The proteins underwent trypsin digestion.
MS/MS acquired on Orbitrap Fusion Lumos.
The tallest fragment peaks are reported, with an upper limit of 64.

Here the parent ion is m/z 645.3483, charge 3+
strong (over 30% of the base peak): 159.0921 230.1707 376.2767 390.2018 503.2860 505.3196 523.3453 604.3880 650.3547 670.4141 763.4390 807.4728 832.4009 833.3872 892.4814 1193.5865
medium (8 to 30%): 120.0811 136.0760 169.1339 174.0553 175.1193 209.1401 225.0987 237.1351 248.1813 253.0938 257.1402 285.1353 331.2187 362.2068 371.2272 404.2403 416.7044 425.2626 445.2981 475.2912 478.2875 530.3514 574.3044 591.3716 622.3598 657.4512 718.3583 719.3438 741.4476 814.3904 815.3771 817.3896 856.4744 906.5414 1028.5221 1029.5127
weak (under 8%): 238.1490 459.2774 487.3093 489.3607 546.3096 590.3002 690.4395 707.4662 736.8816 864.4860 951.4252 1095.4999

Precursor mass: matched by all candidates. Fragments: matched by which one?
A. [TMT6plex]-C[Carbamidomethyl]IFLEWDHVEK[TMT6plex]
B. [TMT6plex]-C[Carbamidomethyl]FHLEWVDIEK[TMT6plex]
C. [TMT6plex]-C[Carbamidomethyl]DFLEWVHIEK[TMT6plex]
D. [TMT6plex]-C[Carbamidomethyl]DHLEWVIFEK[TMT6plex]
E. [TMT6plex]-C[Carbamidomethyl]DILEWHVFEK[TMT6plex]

Select A ([TMT6plex]-C[Carbamidomethyl]IFLEWDHVEK[TMT6plex]). Matched b and y fragment ions: 12 for A, 4 for B, 3 for C, 3 for D and 3 for E.

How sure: very strong
Explained peaks:
120.0811	imm(F)
159.0921	imm(W)
209.1401	int(HV-CO)
225.0987	int(DH-CO)
230.1707	tag ion
237.1351	int(HV)
253.0938	int(DH)
362.2068	a1
371.2272	y4²⁺
376.2767	y1
390.2018	b1
475.2912	a2
487.3093	y2-H2O
503.2860	b2
505.3196	y2
604.3880	y3
622.3598	a3
650.3547	b3
741.4476	y4
763.4390	b4
856.4744	y5
864.4860	a5
892.4814	b5
1193.5865	b7